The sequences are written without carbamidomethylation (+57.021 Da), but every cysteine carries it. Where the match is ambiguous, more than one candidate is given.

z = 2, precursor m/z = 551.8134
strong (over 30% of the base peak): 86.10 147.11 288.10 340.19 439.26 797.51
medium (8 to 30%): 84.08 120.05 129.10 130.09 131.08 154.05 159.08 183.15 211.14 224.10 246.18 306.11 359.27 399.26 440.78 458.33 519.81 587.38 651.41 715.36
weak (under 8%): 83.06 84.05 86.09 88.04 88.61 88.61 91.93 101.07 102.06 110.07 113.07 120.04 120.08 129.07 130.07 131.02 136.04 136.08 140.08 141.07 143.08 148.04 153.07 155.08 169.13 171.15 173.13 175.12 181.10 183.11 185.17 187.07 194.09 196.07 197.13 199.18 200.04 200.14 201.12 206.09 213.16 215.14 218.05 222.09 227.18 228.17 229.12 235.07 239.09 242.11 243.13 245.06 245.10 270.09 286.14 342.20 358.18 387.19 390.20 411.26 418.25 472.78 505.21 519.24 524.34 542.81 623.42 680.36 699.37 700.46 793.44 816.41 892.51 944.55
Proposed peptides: {"ASM(ox)PLEVIVK": "99%"}
Modified residues: oxidation on M3
Elemental formula: C49H87N11O15S
Calculated mass: 1101.6104 Da
Mass error: +1.7 ppm
Explained intensity: 62%
Cleavages seen: 8 of 9
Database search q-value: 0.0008
Species: Coprothermobacter proteolyticus
Annotation: 147.11: y1, 246.18: y2, 359.27: y3, 458.33: y4, 587.38: y5, 700.46: y6, 797.51: y7, 399.26: y7++, 944.55: y8, 472.78: y8++, 159.08: b2, 306.11: b3, 129.10: y1-H2O, 130.09: y1-NH3, 228.17: y2-H2O, 440.78: y8-CH4SO++, 141.07: b2-H2O, 242.11: b3-CH4SO, 288.10: b3-H2O, 680.36: b7-CH4SO, 793.44: b8-CH4SO, 892.51: b9-CH4SO, 131.08: a2, 519.81: precursor-CH4SO++, 542.81: precursor-H2O++, 340.19: internal-PLE, 342.20: internal-LEV, 439.26: internal-PLEV, 651.41: internal-PLEVIV, 84.05: imm(E-H2O), 84.08: imm(K-NH3), 86.10: imm(L/I), 102.06: imm(E)

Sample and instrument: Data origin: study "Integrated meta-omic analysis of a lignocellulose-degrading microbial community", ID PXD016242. Recorded for this sample: organism: SEM1b microbial consortium (Ruminiclostridium thermocellum, Coprothermobacter proteolyticus, Methanothermobacter thermautotrophicus and others); material: cells from culture; medium: spruce cellulose medium; time: 13 h. Digested with trypsin. Instrument used: Q Exactive. Fragmentation used: HCD.